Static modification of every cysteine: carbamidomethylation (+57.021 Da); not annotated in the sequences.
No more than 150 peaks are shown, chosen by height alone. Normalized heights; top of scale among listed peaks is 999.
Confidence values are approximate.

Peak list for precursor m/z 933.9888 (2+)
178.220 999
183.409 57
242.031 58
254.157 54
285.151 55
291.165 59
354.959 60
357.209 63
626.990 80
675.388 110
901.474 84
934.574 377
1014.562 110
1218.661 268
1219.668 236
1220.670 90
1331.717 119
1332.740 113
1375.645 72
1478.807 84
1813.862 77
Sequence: ESTAFLGFLK(gg)EQVQR
P(correct): 90%
Close rivals: none found
Chemical formula: C83H131N23O26; Monoisotopic mass: 1865.9636 Da; Error: -0.3 ppm; Intensity explained: 31%; Bond coverage: 5 of 14; Protein's organism: Homo sapiens; Measured neutral mass: 1865.963 Da
Ions assigned: [(1218.661, "y9"), (1219.668, "y9+i"), (1331.717, "y10"), (1014.562, "y7"), (1220.670, "y9+2i"), (901.474, "y6"), (1478.807, "y11")]

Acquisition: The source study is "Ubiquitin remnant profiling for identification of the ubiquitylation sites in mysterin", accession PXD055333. Sample species: Homo sapiens. Digestion enzyme: trypsin. For these measurements the instrument was Orbitrap Fusion Lumos and fragmentation was done by HCD.